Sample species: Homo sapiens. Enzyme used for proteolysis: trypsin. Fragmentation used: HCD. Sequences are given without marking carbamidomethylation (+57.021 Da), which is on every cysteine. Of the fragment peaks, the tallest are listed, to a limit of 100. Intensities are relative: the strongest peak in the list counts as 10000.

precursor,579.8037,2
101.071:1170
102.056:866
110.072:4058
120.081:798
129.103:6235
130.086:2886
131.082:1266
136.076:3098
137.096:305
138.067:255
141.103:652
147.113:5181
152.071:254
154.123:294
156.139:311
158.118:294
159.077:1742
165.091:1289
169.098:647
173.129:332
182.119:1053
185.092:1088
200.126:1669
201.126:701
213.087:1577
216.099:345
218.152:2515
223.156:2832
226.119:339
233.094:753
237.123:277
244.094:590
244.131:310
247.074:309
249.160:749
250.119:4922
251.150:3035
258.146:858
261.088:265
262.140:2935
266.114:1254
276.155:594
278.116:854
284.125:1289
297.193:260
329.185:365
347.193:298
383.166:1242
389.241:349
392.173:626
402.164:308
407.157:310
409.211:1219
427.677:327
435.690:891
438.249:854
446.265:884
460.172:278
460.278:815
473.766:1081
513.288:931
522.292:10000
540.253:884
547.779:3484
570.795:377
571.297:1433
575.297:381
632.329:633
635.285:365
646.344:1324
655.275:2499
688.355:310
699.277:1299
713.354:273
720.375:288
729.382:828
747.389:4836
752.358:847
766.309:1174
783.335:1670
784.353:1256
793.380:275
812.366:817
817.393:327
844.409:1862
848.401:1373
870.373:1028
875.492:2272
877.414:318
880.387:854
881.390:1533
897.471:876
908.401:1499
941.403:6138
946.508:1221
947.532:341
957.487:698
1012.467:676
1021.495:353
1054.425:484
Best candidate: DPAKTAEALDK
Posterior probability: 99%
Mods: none | Theoretical neutral mass: 1157.5928 Da | Share of listed intensity explained: 39% | From protein: Long-chain-fatty-acid--CoA ligase 1 (ACSL1, P33121) | Observed mass: 1157.593 Da | Order taken from the database: A8-L9
Identified fragments:
147.113 y1+
262.140 y2+
446.265 y4+
575.297 y5+
646.344 y6+
747.389 y7+
875.492 y8+
438.249 y8++
946.508 y9+
473.766 y9++
522.292 y10++
213.087 b2+
284.125 b3+
713.354 b7+
897.471 b9+
129.103 y1-H2O+
130.086 y1-NH3+
244.131 y2-H2O+
729.382 y7-H2O+
513.288 y10-H2O++
266.114 b3-H2O+
185.092 a2+
570.795 parent-H2O++
571.297 parent-NH3++
297.193 PAK internal
102.056 immonium E